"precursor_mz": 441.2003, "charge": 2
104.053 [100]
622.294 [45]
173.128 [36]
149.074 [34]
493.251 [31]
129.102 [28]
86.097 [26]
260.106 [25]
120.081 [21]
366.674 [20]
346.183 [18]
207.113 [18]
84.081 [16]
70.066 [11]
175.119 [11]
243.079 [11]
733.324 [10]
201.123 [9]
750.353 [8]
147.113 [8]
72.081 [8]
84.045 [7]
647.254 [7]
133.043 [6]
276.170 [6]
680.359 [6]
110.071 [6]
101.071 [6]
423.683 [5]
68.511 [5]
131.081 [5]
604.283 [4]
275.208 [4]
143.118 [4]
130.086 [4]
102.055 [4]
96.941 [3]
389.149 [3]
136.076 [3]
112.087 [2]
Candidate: MQEFGNR (99%)
Formula: C36H56N12O12S; Error: -0.1 ppm; Share of listed intensity explained: 56%; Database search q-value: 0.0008; Source protein: LD34461p (Tom20, Q95RF6); Position in protein: 127-133; Taxon: Drosophila melanogaster
Annotated peaks:
175.119	y1
346.183	y3
493.251	y4
622.294	y5
750.353	y6
260.106	b2
389.149	b3
604.283	y5-H2O
733.324	y6-NH3
366.674	y6-H2O(2+)
243.079	b2-NH3
84.045	immonium E-H2O
101.071	immonium Q
102.055	immonium E
104.053	immonium M
112.087	immonium R-NH3
120.081	immonium F

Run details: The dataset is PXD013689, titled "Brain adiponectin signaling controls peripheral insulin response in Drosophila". The sample originates from Drosophila melanogaster. Recorded for this sample: material: whole larvae lysate; extract: anti-Myc immunoprecipitation. The protease used was trypsin. What were the spectra measured on? Q Exactive.